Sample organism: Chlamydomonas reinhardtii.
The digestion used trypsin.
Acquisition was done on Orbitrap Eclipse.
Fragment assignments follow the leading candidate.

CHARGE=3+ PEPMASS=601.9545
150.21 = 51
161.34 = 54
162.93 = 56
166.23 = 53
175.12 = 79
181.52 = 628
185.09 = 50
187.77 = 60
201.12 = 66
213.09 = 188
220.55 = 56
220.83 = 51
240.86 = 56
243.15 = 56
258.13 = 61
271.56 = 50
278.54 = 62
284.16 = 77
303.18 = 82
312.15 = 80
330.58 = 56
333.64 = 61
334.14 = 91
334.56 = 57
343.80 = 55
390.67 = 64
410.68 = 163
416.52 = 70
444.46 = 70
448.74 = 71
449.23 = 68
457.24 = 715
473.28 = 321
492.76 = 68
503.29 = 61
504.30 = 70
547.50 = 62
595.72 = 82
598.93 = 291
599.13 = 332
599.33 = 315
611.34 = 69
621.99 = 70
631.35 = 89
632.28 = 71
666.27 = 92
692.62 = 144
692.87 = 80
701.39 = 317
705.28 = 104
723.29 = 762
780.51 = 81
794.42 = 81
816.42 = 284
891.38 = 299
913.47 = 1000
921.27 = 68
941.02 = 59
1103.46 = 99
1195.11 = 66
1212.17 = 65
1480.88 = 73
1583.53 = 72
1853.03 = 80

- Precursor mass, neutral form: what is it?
  1802.842 Da = 3 × (m/z − 1.00728).

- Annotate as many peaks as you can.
  175.12 y1, 185.09 internal-PD-CO, 213.09 internal-PD, 303.18 y2, 312.15 internal-PDV, 457.24 y8++, 473.28 y4, 492.76 y9++, 666.27 b6, 701.39 y6, 705.28 b7-H2O, 723.29 b7, 816.42 y7, 891.38 b9, 913.47 y8, 1103.46 b11

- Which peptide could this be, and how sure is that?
  - PFGC(+57.02)FGGPAPDVEGLQR	secure

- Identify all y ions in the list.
  y1, y2, y4, y6, y7, y8 and y9.